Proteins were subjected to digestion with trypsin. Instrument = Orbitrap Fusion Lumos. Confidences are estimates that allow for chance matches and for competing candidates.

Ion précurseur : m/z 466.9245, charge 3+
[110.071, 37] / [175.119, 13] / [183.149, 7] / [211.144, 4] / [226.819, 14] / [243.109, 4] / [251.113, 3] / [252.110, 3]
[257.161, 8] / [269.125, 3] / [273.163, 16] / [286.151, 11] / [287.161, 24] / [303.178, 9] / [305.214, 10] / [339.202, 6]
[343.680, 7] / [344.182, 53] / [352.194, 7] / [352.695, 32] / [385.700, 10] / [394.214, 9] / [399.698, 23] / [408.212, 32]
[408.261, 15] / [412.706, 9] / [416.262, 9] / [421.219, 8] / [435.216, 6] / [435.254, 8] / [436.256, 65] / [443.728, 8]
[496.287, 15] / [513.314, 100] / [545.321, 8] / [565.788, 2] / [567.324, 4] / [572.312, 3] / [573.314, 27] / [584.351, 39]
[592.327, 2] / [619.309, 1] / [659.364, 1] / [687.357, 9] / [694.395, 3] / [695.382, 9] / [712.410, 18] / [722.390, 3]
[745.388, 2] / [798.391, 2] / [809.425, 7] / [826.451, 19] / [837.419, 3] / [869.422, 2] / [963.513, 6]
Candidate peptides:
* [TMTpro]-MHNQAPIQR (99%)
Modifications: a TMTpro tag on the N-terminus | Monoisotopic mass: 1397.7522 Da | Intensity explained: 81% | Bonds covered: 8 of 8 | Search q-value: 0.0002 | Observed mass: 1397.752 Da
Peak labels: 513.314 [y_4] | 436.256 [b_1] | 344.182 [b_3^2+] | 584.351 [y_5] | 110.071 [Imm-H] | 408.212 [b_4^2+] | 573.314 [b_2] | 287.161 [b_2^2+] | 399.698 [b_4-NH3^2+] | 826.451 [y_7] | 712.410 [y_6] | 496.287 [y_4-NH3] | 408.261 [a_1] | 175.119 [y_1] | 286.151 [y_2-NH3] | 305.214 [whole tag] | 687.357 [b_3] | 695.382 [y_6-NH3] | 416.262 [y_3] | 303.178 [y_2] | 443.728 [b_5^2+] | 545.321 [a_2] | 257.161 [y_4^2+] | 809.425 [y_7-NH3] | 183.149 [internal PI-CO] | 435.216 [b_5-NH3^2+] | 339.202 [internal PIQ] | 963.513 [y_8] | 567.324 [y_5-NH3] | 243.109 [internal NQ] | 211.144 [internal PI] | 252.110 [internal HN] | 869.422 [b_5-NH3] | 798.391 [b_4-NH3] | 659.364 [a_3]